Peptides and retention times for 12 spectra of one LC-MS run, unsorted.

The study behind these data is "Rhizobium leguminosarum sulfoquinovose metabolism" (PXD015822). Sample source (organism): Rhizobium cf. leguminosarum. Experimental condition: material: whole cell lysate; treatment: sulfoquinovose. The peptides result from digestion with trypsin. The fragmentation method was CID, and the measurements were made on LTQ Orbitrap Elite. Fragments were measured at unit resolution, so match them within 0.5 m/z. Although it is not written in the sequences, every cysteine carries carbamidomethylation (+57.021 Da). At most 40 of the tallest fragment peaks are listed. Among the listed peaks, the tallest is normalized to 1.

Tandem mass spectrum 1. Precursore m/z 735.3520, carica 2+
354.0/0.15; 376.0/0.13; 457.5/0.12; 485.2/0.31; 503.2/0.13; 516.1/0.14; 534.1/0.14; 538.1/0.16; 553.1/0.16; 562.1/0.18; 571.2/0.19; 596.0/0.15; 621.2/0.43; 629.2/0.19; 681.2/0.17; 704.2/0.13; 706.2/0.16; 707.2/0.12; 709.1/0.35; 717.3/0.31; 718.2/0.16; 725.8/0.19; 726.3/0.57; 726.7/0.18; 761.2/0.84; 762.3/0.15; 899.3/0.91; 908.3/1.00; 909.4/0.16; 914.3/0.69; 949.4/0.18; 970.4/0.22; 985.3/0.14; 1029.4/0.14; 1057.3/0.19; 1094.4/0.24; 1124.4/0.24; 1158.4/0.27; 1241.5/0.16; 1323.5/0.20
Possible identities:
* IDFWFGNSGDIAK, fairly confident
Fragment assignments: 503.2 y5+ | 704.2 y7+ | 761.2 y8+ | 908.3 y9+ | 1094.4 y10+ | 1241.5 y11+ | 621.2 y11++ | 376.0 b3+ | 562.1 b4+ | 709.1 b5+ | 1323.5 b12+ | 485.2 y5-H2O+ | 534.1 a4+ | 681.2 a5+ | 726.3 precursor-H2O++ | 762.3 y8+ 13C | 909.4 y9+ 13C
Retention time: 85.9 min

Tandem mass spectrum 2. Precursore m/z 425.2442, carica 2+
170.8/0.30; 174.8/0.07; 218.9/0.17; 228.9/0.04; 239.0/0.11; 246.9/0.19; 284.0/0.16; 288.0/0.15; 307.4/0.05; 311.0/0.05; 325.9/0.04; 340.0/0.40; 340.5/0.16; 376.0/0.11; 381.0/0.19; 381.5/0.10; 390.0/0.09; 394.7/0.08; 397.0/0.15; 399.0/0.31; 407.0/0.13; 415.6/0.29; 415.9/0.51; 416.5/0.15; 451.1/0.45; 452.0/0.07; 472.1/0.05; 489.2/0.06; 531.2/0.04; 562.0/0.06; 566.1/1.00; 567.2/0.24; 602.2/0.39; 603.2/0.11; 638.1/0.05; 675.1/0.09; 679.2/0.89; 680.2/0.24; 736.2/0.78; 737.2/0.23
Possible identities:
* LGLDYLR, fairly confident
Fragment assignments: 174.8 y1+ | 288.0 y2+ | 451.1 y3+ | 566.1 y4+ | 679.2 y5+ | 340.0 y5++ | 736.2 y6+ | 170.8 b2+ | 284.0 b3+ | 399.0 b4+ | 562.0 b5+ | 675.1 b6+ | 381.0 b4-H2O+ | 415.9 precursor-H2O++ | 452.0 y3+ 13C | 567.2 y4+ 13C | 680.2 y5+ 13C | 737.2 y6+ 13C
Retention time: 56.7 min

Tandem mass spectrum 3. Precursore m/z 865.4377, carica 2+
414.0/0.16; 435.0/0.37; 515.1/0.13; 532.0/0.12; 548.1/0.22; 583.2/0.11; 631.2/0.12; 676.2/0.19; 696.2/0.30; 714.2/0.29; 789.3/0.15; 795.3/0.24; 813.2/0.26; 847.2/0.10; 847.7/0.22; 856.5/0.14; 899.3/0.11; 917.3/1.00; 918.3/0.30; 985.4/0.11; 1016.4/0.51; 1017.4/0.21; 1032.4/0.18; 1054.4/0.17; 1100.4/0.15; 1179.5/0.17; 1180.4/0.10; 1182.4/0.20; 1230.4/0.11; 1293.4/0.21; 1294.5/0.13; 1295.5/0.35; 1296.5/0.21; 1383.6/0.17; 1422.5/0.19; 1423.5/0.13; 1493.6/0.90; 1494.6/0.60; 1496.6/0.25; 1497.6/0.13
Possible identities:
* HVAENFNEIQLPYR, confident
Fragment assignments: 435.0 y3+ | 548.1 y4+ | 676.2 y5+ | 789.3 y6+ | 1032.4 y8+ | 1179.5 y9+ | 1293.4 y10+ | 1422.5 y11+ | 1493.6 y12+ | 1054.4 b9+ | 1182.4 b10+ | 1295.5 b11+ | 856.5 precursor-H2O++ | 1180.4 y9+ 13C | 1294.5 y10+ 13C | 1296.5 b11+ 13C | 1423.5 y11+ 13C | 1494.6 y12+ 13C
Retention time: 57.9 min

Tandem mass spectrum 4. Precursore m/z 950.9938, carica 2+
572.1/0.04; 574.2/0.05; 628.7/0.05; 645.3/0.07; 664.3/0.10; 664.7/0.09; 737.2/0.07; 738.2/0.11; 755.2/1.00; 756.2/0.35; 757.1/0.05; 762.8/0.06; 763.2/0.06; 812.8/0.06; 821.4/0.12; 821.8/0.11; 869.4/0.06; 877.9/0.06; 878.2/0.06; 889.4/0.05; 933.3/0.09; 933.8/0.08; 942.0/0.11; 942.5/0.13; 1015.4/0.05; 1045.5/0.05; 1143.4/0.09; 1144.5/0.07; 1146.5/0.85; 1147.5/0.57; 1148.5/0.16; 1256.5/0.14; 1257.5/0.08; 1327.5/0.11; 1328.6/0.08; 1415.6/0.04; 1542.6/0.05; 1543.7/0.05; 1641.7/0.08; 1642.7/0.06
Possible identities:
* RPNSQGDPYQIASQVLK, confident
Fragment assignments: 574.2 y5+ | 645.3 y6+ | 1146.5 y10+ | 755.2 b7+ | 1015.4 b9+ | 1143.4 b10+ | 1256.5 b11+ | 628.7 b11++ | 1327.5 b12+ | 664.3 b12++ | 1542.6 b14+ | 1641.7 b15+ | 821.4 b15++ | 877.9 b16++ | 869.4 y8-NH3+ | 737.2 b7-H2O+ | 738.2 b7-NH3+ | 942.0 precursor-H2O++ | 756.2 b7+ 13C | 1144.5 b10+ 13C | 1147.5 y10+ 13C | 1257.5 b11+ 13C | 1328.6 b12+ 13C | 1543.7 b14+ 13C | 1642.7 b15+ 13C
Retention time: 55.9 min

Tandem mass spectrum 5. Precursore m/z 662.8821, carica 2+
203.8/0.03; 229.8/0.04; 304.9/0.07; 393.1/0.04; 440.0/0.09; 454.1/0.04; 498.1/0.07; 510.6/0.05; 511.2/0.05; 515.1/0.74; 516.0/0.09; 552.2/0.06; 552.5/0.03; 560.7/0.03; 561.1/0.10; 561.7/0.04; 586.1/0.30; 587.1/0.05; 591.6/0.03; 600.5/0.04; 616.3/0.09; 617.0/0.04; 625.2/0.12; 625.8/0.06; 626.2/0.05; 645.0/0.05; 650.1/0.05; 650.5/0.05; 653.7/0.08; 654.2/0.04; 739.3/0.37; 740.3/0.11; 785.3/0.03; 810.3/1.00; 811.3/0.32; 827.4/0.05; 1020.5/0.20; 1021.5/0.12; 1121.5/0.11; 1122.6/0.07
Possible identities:
* RVEIQIAPITQG, confident
Fragment assignments: 203.8 y2+ | 304.9 y3+ | 515.1 y5+ | 586.1 y6+ | 827.4 y8+ | 626.2 b5+ | 739.3 b6+ | 810.3 b7+ | 454.1 b8++ | 1020.5 b9+ | 510.6 b9++ | 1121.5 b10+ | 561.1 b10++ | 625.2 b11++ | 616.3 b11-H2O++ | 653.7 precursor-H2O++ | 516.0 y5+ 13C | 587.1 y6+ 13C | 740.3 b6+ 13C | 811.3 b7+ 13C | 1021.5 b9+ 13C | 1122.6 b10+ 13C
Retention time: 60.9 min

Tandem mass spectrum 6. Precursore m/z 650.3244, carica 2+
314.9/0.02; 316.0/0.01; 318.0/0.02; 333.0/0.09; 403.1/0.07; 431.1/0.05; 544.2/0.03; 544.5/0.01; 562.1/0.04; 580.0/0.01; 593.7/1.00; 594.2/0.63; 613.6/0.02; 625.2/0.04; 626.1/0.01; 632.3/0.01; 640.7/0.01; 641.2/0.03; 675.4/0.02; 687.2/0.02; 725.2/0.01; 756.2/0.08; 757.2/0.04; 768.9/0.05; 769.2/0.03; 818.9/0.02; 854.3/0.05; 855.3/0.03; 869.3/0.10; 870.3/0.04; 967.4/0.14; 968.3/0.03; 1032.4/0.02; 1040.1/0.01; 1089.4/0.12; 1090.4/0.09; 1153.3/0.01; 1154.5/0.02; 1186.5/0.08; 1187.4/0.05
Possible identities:
* IPGYIMYEWK, confident
Fragment assignments: 333.0 y2+ | 625.2 y4+ | 756.2 y5+ | 869.3 y6+ | 1032.4 y7+ | 1089.4 y8+ | 1186.5 y9+ | 593.7 y9++ | 431.1 b4+ | 544.2 b5+ | 967.4 b8+ | 403.1 a4+ | 641.2 precursor-H2O++ | 626.1 y4+ 13C | 757.2 y5+ 13C | 870.3 y6+ 13C | 968.3 b8+ 13C | 1090.4 y8+ 13C | 1187.4 y9+ 13C
Retention time: 76.0 min

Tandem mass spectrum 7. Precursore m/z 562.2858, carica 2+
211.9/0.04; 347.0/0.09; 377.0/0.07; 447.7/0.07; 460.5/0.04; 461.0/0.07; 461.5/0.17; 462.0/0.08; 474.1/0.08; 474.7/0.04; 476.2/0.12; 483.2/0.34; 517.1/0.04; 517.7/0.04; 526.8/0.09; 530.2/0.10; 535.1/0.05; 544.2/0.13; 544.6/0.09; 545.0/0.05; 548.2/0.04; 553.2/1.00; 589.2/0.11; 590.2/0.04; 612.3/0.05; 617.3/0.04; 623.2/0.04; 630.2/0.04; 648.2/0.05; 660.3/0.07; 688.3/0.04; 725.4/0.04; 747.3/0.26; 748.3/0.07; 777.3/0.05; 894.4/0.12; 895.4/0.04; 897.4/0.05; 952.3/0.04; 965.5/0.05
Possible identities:
* ASAM(ox)SAIESIK, confident
Fragment assignments: 347.0 y3+ | 476.2 y4+ | 589.2 y5+ | 660.3 y6+ | 747.3 y7+ | 894.4 y8+ | 447.7 y8++ | 965.5 y9+ | 483.2 y9++ | 526.8 y10++ | 377.0 b4+ | 535.1 b6+ | 648.2 b7+ | 777.3 b8+ | 474.1 y9-H2O++ | 517.1 b6-H2O+ | 630.2 b7-H2O+ | 553.2 precursor-H2O++ | 590.2 y5+ 13C | 748.3 y7+ 13C | 895.4 y8+ 13C
Retention time: 49.0 min

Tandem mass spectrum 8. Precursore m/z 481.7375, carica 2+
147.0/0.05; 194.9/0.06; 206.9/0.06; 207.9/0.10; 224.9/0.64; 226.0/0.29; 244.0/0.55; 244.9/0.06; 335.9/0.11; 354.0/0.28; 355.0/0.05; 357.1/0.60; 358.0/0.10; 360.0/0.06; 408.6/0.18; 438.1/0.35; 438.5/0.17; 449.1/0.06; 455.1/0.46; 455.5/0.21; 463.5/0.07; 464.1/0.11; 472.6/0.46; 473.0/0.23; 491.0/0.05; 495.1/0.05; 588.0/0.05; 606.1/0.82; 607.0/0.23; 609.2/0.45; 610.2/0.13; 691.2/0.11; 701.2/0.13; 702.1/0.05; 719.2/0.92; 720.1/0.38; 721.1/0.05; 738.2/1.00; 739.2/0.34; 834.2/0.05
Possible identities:
* SHEHDLPK, confident
Fragment assignments: 147.0 y1+ | 244.0 y2+ | 357.1 y3+ | 609.2 y5+ | 738.2 y6+ | 438.1 y7++ | 224.9 b2+ | 354.0 b3+ | 491.0 b4+ | 606.1 b5+ | 719.2 b6+ | 360.0 b6++ | 408.6 b7++ | 206.9 b2-H2O+ | 335.9 b3-H2O+ | 588.0 b5-H2O+ | 701.2 b6-H2O+ | 691.2 a6+ | 472.6 precursor-H2O++ | 355.0 b3+ 13C | 358.0 y3+ 13C | 607.0 b5+ 13C | 610.2 y5+ 13C | 702.1 b6-H2O+ 13C | 720.1 b6+ 13C | 739.2 y6+ 13C
Retention time: 16.1 min

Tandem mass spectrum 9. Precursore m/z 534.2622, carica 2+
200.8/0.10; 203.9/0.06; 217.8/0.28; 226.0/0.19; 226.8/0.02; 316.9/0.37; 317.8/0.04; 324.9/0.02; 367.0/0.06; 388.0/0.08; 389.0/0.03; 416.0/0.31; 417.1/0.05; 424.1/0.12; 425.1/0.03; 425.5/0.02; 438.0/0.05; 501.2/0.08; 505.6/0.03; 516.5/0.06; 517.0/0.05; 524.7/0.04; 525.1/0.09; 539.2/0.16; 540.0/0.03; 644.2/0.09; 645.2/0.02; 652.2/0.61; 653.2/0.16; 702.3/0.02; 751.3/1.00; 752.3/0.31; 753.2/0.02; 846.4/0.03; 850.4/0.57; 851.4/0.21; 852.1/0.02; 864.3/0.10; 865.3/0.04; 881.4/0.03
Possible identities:
* GCVVIDGYGK, confident
Fragment assignments: 203.9 y2+ | 367.0 y3+ | 424.1 y4+ | 539.2 y5+ | 652.2 y6+ | 751.3 y7+ | 850.4 y8+ | 505.6 y9++ | 217.8 b2+ | 316.9 b3+ | 416.0 b4+ | 644.2 b6+ | 864.3 b8+ | 846.4 b8-H2O+ | 388.0 a4+ | 501.2 a5+ | 525.1 precursor-H2O++ | 417.1 b4+ 13C | 425.1 y4+ 13C | 540.0 y5+ 13C | 645.2 b6+ 13C | 653.2 y6+ 13C | 752.3 y7+ 13C | 851.4 y8+ 13C | 865.3 b8+ 13C
Retention time: 34.3 min

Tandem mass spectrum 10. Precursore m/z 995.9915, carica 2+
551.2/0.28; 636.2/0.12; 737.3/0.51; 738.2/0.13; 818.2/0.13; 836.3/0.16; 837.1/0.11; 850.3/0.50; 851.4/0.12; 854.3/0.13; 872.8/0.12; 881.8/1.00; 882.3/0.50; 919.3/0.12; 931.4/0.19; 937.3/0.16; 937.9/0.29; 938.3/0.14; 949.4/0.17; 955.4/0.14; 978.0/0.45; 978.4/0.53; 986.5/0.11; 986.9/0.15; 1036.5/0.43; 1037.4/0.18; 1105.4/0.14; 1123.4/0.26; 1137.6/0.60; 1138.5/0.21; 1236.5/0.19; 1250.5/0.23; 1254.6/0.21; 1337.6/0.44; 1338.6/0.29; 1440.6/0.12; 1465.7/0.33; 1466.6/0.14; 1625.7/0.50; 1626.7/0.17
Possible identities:
* EVHCQSLTSVLWFSAAR, confident
Fragment assignments: 551.2 y5+ | 737.3 y6+ | 850.3 y7+ | 949.4 y8+ | 1036.5 y9+ | 1137.6 y10+ | 1250.5 y11+ | 1337.6 y12+ | 1465.7 y13+ | 1625.7 y14+ | 881.8 y15++ | 854.3 b7+ | 955.4 b8+ | 1254.6 b11+ | 1440.6 b12+ | 636.2 b5-H2O+ | 836.3 b7-H2O+ | 937.3 b8-H2O+ | 1123.4 b10-H2O+ | 1236.5 b11-H2O+ | 931.4 y8-H2O+ or y16++ | 986.9 precursor-H2O++ | 738.2 y6+ 13C | 851.4 y7+ 13C | 1037.4 y9+ 13C | 1138.5 y10+ 13C | 1338.6 y12+ 13C | 1466.6 y13+ 13C | 1626.7 y14+ 13C
Retention time: 80.0 min

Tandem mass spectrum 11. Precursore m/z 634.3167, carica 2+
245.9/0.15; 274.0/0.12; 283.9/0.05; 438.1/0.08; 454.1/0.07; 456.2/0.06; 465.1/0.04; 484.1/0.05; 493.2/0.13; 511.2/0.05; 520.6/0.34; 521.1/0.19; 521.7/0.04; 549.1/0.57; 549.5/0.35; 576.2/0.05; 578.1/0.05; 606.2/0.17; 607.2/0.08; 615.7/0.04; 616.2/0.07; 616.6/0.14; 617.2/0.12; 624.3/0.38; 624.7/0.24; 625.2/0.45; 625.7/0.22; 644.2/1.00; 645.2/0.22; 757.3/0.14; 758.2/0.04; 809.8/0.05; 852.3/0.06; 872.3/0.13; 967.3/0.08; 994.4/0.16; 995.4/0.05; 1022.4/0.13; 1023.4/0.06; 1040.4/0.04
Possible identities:
* GLGPADIPEGDAR, confident
Fragment assignments: 245.9 y2+ | 644.2 y6+ | 757.3 y7+ | 872.3 y8+ | 1040.4 y10+ | 520.6 y10++ | 549.1 y11++ | 511.2 b6+ | 624.3 b7+ | 1022.4 b11+ | 493.2 b6-H2O+ | 606.2 b7-H2O+ | 994.4 a11+ | 625.2 precursor-H2O++ | 607.2 b7-H2O+ 13C | 645.2 y6+ 13C | 758.2 y7+ 13C
Retention time: 43.5 min

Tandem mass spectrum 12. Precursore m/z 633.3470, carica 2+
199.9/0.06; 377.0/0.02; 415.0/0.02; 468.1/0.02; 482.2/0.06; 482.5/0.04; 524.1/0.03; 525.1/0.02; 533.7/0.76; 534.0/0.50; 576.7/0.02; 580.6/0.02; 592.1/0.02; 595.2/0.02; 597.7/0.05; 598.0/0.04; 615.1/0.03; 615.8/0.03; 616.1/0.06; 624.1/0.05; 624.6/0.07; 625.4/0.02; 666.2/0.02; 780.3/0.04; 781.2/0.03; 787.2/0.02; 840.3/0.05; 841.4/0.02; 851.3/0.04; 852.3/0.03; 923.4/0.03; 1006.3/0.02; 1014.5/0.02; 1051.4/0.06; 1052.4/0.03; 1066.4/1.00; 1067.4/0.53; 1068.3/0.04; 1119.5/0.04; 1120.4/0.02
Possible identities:
* AKPEGNYVFIK, fairly confident
Fragment assignments: 840.3 y7+ | 1066.4 y9+ | 533.7 y9++ | 597.7 y10++ | 199.9 b2+ | 1006.3 b9+ | 1119.5 b10+ | 1067.4 y9+ 13C | 1120.4 b10+ 13C
Retention time: 31.9 min